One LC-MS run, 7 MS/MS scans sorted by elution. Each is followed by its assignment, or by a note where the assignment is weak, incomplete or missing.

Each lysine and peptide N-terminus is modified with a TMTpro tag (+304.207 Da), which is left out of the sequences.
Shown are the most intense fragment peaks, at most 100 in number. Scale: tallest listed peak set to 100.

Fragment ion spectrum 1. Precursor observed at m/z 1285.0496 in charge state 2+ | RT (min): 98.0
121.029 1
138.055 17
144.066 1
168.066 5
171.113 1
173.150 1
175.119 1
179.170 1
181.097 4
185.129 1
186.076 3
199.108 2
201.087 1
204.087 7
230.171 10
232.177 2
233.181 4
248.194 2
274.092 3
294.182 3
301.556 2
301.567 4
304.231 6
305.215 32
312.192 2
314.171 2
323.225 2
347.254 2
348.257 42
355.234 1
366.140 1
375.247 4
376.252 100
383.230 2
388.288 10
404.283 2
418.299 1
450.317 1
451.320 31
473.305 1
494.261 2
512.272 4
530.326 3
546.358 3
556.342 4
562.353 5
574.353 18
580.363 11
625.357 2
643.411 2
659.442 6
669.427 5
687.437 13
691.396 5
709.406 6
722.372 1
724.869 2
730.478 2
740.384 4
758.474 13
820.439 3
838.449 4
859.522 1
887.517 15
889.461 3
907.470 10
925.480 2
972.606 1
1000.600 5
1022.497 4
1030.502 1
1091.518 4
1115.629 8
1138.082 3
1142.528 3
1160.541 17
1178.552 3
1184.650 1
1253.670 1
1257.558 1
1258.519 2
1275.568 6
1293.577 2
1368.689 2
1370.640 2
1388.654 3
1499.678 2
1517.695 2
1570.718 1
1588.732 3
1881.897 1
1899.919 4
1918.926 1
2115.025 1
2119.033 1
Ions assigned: {"451.320": "y1 +K", "580.363": "y2 +E", "709.406": "y3 +E", "838.449": "y4 +E", "376.252": "b1 +A", "473.305": "b2 +P", "574.353": "b3 +T", "687.437": "b4 +L", "758.474": "b5 +A", "887.517": "b6 +E", "1000.600": "b7 +L", "1115.629": "b8 +D", "562.353": "y2-18", "691.396": "y3-18", "820.439": "y4-18", "907.470": "y5-98", "1022.497": "y6-98", "556.342": "b3-18", "669.427": "b4-18", "1184.650": "b9-98", "348.257": "a1", "546.358": "a3", "659.442": "a4", "730.478": "a5", "859.522": "a6", "972.606": "a7", "171.113": "int(PT-28)", "181.097": "int(PT-18)", "185.129": "int(LA)", "199.108": "int(PT)", "201.087": "int(AE)", "294.182": "int(PTL-18)", "312.192": "int(PTL)", "314.171": "int(LAE)", "383.230": "int(PTLA)", "512.272": "int(PTLAE)", "625.357": "int(PTLAEL)", "305.215": "cleaved tag"}
Best candidate: APTLAELDS(ph)S(ph)DS(ph)EEEK (prob. 0.99)
Modified residues: phosphorylation on S9, phosphorylation on S10 and phosphorylation on S12
Error: +1.0 ppm
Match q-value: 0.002
Measured neutral mass: 2568.085 Da

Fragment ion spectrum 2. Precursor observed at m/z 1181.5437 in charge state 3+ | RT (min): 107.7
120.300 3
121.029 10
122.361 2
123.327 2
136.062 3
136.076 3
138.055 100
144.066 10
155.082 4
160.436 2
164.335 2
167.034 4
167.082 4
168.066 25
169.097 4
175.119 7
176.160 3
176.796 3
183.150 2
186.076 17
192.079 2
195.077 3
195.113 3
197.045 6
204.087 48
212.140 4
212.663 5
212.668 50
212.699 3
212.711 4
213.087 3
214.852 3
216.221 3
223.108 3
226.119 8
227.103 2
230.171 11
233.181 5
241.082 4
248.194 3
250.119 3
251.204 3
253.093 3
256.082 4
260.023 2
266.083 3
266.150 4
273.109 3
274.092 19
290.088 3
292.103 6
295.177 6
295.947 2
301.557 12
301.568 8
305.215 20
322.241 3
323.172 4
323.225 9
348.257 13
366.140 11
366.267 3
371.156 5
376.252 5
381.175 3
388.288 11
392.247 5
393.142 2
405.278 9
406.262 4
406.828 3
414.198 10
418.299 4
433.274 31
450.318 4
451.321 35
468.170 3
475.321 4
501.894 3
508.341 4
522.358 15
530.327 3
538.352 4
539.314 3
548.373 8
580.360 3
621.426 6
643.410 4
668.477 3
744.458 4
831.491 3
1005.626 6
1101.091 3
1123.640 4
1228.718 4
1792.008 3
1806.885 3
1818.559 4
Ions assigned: {"451.321": "y1 +K", "522.358": "y2 +A", "621.426": "y3 +V", "1005.626": "y7", "433.274": "b1 +Q", "530.327": "b2 +P", "643.410": "b3 +L", "744.458": "b4 +T", "831.491": "b5 +S", "1228.718": "y10-98", "405.278": "a1", "305.215": "cleaved tag"}
Best candidate: QPLTSPGS(ph)VSS(ph)S(ph)RDSSVPGS(ph)PSSIVAK (prob. 0.15) or QPLTSPGS(ph)VS(ph)SS(ph)RDSSVPGS(ph)PSSIVAK (prob. 0.15) or QPLTSPGS(ph)VS(ph)S(ph)SRDSSVPGS(ph)PSSIVAK (prob. 0.15) or QPLTSPGSVS(ph)S(ph)S(ph)RDSSVPGS(ph)PSSIVAK (prob. 0.05)
Positional isomers that this scan does not fully resolve.
Measured neutral mass: 3541.609 Da

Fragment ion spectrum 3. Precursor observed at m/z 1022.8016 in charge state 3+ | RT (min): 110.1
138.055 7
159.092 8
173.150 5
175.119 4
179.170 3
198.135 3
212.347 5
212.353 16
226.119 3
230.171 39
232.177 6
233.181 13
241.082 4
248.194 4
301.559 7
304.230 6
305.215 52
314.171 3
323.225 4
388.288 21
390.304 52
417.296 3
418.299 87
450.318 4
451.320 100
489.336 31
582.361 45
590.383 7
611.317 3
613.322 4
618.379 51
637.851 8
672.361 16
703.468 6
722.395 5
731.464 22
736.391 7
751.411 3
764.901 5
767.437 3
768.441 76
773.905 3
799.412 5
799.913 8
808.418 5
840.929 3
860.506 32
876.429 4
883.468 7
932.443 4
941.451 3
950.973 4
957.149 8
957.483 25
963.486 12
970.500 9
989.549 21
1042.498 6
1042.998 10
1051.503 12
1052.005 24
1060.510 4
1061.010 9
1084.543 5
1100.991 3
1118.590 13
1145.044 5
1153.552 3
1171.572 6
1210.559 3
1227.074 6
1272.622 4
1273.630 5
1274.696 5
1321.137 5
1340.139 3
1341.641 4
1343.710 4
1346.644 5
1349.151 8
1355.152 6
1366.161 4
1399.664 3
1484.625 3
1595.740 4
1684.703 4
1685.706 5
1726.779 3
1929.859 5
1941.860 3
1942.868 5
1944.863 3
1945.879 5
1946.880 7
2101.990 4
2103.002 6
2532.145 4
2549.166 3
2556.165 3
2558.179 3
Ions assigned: {"451.320": "y1 +K", "582.361": "y2 +M", "768.441": "y3 +W", "883.468": "y4 +D", "970.500": "y5 +S", "1084.543": "y6 +N", "1171.572": "y7 +S", "1272.622": "y8 +T", "418.299": "b1 +I", "489.336": "b2 +A", "618.379": "b3 +E", "731.464": "b4 +L", "860.506": "b5 +E", "989.549": "b6 +E", "1118.590": "b7 +E", "1274.696": "b8 +R", "637.851": "b8^2", "751.411": "y3-17", "1341.641": "y9-98", "1343.710": "b9-98", "672.361": "b9-98^2", "736.391": "b10-98^2", "764.901": "b11-98^2", "390.304": "a1", "590.383": "a3", "703.468": "a4", "314.171": "int(AEL)", "159.092": "W immonium", "305.215": "cleaved tag", "1273.630": "y8 iso1"}
Best candidate: IAELEEERS(ph)QGS(ph)TSNSDWMK picked at isotope +1 (prob. 0.50) or IAELEEERS(ph)QGST(ph)SNSDWMK picked at isotope +1 (prob. 0.35) or IAELEEERS(ph)QGSTS(ph)NSDWMK picked at isotope +1 (prob. 0.10)
Positional isomers that this scan does not fully resolve.
Measured neutral mass: 3065.383 Da (M+1 peak)

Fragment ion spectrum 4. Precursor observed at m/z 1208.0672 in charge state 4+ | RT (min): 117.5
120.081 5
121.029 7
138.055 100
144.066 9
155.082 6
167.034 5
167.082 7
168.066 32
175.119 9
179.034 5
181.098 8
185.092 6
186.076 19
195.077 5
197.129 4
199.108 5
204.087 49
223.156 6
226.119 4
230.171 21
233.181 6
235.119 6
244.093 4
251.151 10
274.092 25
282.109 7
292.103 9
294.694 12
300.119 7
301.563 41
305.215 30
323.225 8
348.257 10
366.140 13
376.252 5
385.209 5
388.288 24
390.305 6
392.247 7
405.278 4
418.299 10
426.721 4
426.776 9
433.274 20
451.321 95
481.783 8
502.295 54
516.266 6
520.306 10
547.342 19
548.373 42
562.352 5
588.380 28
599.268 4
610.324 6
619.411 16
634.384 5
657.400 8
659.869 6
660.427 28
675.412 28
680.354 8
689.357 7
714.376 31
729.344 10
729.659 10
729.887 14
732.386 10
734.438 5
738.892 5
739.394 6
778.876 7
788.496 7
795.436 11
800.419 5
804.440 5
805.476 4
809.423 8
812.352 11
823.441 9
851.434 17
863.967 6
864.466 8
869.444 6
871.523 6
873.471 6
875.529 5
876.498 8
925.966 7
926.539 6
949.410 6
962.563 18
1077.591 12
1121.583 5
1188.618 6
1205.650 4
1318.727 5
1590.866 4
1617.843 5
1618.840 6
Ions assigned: {"451.321": "y1 +K", "588.380": "y2 +H", "294.694": "y2^2", "675.412": "y3 +S", "788.496": "y4 +L", "875.529": "y5 +S", "962.563": "y6 +S", "481.783": "y6^2", "1077.591": "y7 +D", "1205.650": "y8 +Q", "1318.727": "y9 +I", "659.869": "y9^2", "1617.843": "y12 +PSD", "809.423": "y12^2", "433.274": "b1 +Q", "812.352": "b4 +S(ph)PD", "949.410": "b5 +H", "680.354": "b16^3", "657.400": "y3-18", "1188.618": "y8-17", "800.419": "y12-18^2", "502.295": "b2-98", "714.376": "b4-98", "851.434": "b5-98", "610.324": "b9-98^2", "689.357": "b11-98^2", "729.344": "b11-18^2", "738.892": "b12-98^2", "778.876": "b12-18^2", "795.436": "b13-98^2", "863.967": "b14-98^2", "405.278": "a1", "282.109": "int(PSD-18)", "300.119": "int(PSD)", "305.215": "cleaved tag", "739.394": "b12-98^2 iso1", "864.466": "b14-98^2 iso1", "1618.840": "y12 iso1"}
Best candidate: QS(ph)PDHPTLGASVLHITENGPTEVDYS(ph)PSDIQDSSLSHK picked at isotope +2 (prob. 0.50) or QS(ph)PDHPTLGASVLHITENGPTEVDY(ph)SPSDIQDSSLSHK picked at isotope +2 (prob. 0.15) or QS(ph)PDHPTLGASVLHIT(ph)ENGPTEVDYSPSDIQDSSLSHK picked at isotope +2 (prob. 0.10) or QS(ph)PDHPTLGASVLHITENGPT(ph)EVDYSPSDIQDSSLSHK picked at isotope +2 (prob. 0.05)
Positional isomers that this scan does not fully resolve.
Measured neutral mass: 4828.240 Da (M+2 peak)

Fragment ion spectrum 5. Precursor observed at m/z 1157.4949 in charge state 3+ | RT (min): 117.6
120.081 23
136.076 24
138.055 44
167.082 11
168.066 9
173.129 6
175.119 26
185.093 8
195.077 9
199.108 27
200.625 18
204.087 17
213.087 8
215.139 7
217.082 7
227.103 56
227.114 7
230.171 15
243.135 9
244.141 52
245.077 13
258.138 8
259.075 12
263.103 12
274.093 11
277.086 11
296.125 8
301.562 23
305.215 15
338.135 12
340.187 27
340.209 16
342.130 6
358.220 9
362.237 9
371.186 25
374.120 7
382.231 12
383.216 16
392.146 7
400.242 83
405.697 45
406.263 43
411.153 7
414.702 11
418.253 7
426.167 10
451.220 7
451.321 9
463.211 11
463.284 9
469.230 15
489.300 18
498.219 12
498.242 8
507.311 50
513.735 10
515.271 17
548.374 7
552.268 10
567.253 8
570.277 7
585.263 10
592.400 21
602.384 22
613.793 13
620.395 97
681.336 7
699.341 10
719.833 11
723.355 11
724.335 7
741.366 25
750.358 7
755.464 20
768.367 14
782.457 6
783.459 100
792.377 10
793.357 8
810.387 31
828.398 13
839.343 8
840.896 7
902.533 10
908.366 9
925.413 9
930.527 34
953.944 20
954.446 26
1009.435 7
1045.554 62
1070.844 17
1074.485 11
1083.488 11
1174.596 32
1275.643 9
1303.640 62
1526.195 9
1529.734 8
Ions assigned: {"175.119": "y1 +R", "498.219": "y3 +RS(ph)", "839.343": "y6 +PED", "406.263": "b1 +T", "507.311": "b2 +T", "620.395": "b3 +L", "783.459": "b4 +Y", "930.527": "b5 +F", "1045.554": "b6 +D", "1174.596": "b7 +E", "1303.640": "b8 +E", "1529.734": "b10 +PE", "244.141": "y2-98", "400.242": "y3-98", "200.625": "y3-98^2", "515.271": "y4-98", "258.138": "y4-98^2", "741.366": "y6-98", "371.186": "y6-98^2", "828.398": "y7-98", "908.366": "y7-18", "414.702": "y7-98^2", "489.300": "b2-18", "602.384": "b3-18", "592.400": "a3", "755.464": "a4", "902.533": "a5", "1275.643": "a8", "167.082": "int(SP-18)", "185.093": "int(SP)", "199.108": "int(EP-28)", "215.139": "int(TL)", "217.082": "int(TD)", "227.103": "int(EP)", "243.135": "int(EL)", "245.077": "int(DE)", "259.075": "int(EM(ox)-18)", "263.103": "int(FD)", "277.086": "int(EM(ox))", "340.187": "int(PEL)", "342.130": "int(PED)", "374.120": "int(DEE)", "392.146": "int(FDE)", "426.167": "int(YFD)", "469.230": "int(EPEL)", "120.081": "F immonium", "136.076": "Y immonium", "305.215": "cleaved tag"}
Best candidate: TTLYFDEEPELEM(ox)ES(ph)LTDSPEDRS(ph)R picked at isotope +1 (prob. 0.35) or TTLYFDEEPELEM(ox)ESLTDS(ph)PEDRS(ph)R picked at isotope +1 (prob. 0.30) or TTLYFDEEPELEM(ox)ESLT(ph)DSPEDRS(ph)R picked at isotope +1 (prob. 0.30)
Positional isomers that this scan does not fully resolve.
Measured neutral mass: 3469.463 Da (M+1 peak)

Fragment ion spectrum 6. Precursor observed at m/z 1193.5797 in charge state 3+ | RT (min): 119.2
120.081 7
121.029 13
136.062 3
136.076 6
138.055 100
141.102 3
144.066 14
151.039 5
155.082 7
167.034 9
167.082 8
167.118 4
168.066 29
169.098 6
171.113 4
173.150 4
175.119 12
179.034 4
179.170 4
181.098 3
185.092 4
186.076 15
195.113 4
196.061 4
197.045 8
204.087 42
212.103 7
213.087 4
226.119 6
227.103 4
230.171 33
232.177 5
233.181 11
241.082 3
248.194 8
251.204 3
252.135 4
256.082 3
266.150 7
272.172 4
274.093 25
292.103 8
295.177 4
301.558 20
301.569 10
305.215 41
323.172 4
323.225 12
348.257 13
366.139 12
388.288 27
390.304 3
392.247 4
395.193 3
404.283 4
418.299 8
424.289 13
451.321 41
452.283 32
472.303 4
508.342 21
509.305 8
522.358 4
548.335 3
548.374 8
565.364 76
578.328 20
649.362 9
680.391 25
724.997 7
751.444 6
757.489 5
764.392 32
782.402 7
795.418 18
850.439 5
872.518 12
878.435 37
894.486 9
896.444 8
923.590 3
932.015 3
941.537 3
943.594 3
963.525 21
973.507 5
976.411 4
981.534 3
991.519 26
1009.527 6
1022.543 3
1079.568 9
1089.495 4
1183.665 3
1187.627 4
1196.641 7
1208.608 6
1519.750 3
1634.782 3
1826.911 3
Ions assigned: {"451.321": "y1 +K", "508.342": "y2 +G", "565.364": "y3 +G", "680.391": "y4 +D", "795.418": "y5 +D", "894.486": "y6 +V", "1022.543": "y7 +Q", "1079.568": "y8 +G", "1208.608": "y9 +E", "452.283": "b1 +F", "509.305": "b2 +G", "976.411": "b6", "1089.495": "b7 +I", "548.335": "y3-17", "1519.750": "y12-98", "1634.782": "y13-98", "578.328": "b3-98", "649.362": "b4-98", "764.392": "b5-98", "878.435": "b6-98", "991.519": "b7-98", "932.015": "b12-98^2", "424.289": "a1", "757.489": "int(PNLK)", "872.518": "int(PNLKD)", "120.081": "F immonium", "305.215": "cleaved tag"}
Best candidate: FGS(ph)ADNIPNLKDS(ph)LEEGQVDDGGK picked at isotope +1 (prob. 0.75) or FGS(ph)ADNIPN(deam)LKDS(ph)LEEGQVDDGGK (prob. 0.25)
Either deamidation, or the instrument picked a heavier isotope.
Measured neutral mass: 3577.717 Da (M+1 peak)

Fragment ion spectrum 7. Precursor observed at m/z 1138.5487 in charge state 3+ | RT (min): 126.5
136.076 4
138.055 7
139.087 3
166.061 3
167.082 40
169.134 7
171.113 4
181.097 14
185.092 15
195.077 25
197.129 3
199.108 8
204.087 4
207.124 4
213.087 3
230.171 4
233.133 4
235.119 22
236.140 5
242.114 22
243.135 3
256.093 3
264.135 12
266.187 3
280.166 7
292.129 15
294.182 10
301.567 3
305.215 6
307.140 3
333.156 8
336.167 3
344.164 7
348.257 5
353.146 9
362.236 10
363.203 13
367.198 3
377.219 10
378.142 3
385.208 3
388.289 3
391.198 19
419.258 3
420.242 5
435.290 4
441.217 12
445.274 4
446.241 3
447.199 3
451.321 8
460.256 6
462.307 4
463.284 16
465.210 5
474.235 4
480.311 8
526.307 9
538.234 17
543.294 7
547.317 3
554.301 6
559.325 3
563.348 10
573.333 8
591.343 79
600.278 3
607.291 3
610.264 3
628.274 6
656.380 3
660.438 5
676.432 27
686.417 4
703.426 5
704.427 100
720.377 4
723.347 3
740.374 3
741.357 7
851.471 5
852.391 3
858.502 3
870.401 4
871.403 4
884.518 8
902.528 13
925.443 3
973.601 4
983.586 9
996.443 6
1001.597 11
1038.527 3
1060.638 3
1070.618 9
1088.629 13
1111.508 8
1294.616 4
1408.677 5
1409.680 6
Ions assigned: {"362.236": "b1 +G", "463.284": "b2 +T", "591.343": "b3 +Q", "704.427": "b4 +L", "902.528": "b6 +PT", "1001.597": "b7 +V", "1088.629": "b8 +S", "185.092": "y2-98", "242.114": "y3-98", "1111.508": "y10-98", "1408.677": "y13-98", "445.274": "b2-18", "573.333": "b3-18", "686.417": "b4-18", "884.518": "b6-18", "983.586": "b7-18", "1070.618": "b8-18", "435.290": "a2", "563.348": "a3", "676.432": "a4", "973.601": "a7", "1060.638": "a8", "294.182": "int(PPV)", "336.167": "int(PHT)", "344.164": "int(PVM(ox))", "385.208": "int(PTVS)", "441.217": "int(PPVM(ox))", "465.210": "int(PHTE)", "554.301": "int(PPVM(ox)I)", "628.274": "int(PHTEY)", "741.357": "int(PHTEYI)", "136.076": "Y immonium", "305.215": "cleaved tag", "1409.680": "y13-98 iso1"}
Best candidate: GTQLPTVSPS(ph)PPVM(ox)IPTVPHTEYIEGS(ph)P picked at isotope +2 (prob. 0.80)
Measured neutral mass: 3412.624 Da (M+2 peak)

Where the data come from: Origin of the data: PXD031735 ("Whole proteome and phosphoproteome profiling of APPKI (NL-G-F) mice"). The sample was prepared from Mus musculus. Brain proteome and phosphoproteome of APP knock-in (NL-G-F) mice were profiled with TMT labelling and compared with wild type controls to understand molecular changes in amyloid pathology. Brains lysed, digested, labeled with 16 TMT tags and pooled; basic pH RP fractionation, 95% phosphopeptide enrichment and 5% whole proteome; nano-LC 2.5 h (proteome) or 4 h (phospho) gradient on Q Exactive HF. Recorded for this sample: material: brain. Proteolysis was carried out with trypsin. The fragmentation method was HCD, and the measurements were made on Q Exactive HF.